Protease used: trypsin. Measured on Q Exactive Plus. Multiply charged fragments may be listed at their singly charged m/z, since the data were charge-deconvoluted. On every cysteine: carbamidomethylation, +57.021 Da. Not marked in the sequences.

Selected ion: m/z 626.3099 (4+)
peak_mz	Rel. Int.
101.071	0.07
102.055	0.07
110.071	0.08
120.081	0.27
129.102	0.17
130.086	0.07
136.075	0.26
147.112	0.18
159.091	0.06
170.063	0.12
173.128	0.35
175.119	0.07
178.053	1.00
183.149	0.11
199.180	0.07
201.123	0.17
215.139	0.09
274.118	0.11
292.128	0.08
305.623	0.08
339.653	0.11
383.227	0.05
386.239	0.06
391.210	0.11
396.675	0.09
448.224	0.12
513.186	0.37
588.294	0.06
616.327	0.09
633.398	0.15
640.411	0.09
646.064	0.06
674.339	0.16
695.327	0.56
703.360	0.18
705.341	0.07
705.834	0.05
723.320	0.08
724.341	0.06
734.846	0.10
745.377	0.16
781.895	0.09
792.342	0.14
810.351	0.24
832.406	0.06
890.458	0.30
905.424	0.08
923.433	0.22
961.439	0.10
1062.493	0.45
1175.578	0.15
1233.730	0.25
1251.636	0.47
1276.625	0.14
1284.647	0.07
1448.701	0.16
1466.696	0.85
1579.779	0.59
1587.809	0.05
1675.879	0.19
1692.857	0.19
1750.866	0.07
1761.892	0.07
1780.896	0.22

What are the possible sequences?
CSHQPISLLGSFLTEESPDKEK - high, 99%

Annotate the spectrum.
147.112 [y1]; 616.327 [y5]; 703.360 [y6]; 832.406 [y7]; 961.439 [y8]; 1062.493 [y9]; 1175.578 [y10]; 588.294 [y10++]; 705.341 [y12++]; 1466.696 [y13]; 1579.779 [y14]; 1692.857 [y15]; 890.458 [y16++]; 513.186 [b4]; 305.623 [b5++]; 723.320 [b6]; 810.351 [b7]; 923.433 [b8]; 129.102 [y1-H2O]; 130.086 [y1-NH3]; 386.239 [y3-H2O]; 1448.701 [y13-H2O]; 1761.892 [y16-H2O]; 792.342 [b7-H2O]; 396.675 [b7-H2O++]; 905.424 [b8-H2O]; 695.327 [a6]; 173.128 [internal IS-CO]; 201.123 [internal IS]; 215.139 [internal LT]; 274.118 [internal GSF-H2O]; 292.128 [internal GSF]; 101.071 [imm. Q]; 102.055 [imm. E]; 110.071 [imm. H]; 120.081 [imm. F]

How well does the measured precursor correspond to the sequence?
Calculated m/z: 626.3100; error: -0.1 ppm.